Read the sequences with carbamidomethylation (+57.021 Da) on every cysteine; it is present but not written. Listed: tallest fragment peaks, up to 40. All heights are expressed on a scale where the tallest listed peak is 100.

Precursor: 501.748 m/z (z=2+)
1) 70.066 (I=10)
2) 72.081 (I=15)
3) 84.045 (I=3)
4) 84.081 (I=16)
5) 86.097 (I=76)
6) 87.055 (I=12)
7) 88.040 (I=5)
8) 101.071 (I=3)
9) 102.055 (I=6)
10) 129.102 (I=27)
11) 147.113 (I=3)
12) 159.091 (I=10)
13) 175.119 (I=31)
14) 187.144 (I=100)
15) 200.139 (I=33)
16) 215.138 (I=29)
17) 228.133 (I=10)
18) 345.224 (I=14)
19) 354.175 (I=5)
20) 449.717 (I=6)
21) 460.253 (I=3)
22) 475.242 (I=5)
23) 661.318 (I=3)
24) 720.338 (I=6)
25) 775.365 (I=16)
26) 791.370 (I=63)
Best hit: NLNWHYR
Conf.: high, 95%
Modified residues: none; Formula: C46H63N15O11; Share of listed intensity explained: 39%; Protein: DNA helicase-related protein (PP_3691, Q88GN0); Position in protein: 1628-1634; Measured neutral mass: 1001.481 Da; Stretches of unproven order: N1-L2, H5-Y6
Fragment matches:
imm L/I: 86.097
a_2: 200.139
y_1: 175.119
y_5: 775.365
a_1: 87.055
b_2: 228.133
imm W: 159.091
y_3: 475.242
y_4: 661.318

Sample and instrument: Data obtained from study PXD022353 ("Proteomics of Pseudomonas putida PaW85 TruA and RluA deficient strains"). Organism of origin: Pseudomonas putida KT2440. Recorded for this sample: strain: PaW85 (KT2440 isogenic); material: whole cells; genotype: rluA deletion; medium: M9 glucose + casamino acids; time: mid-log phase. Digested with trypsin. Instrument: LTQ Orbitrap XL.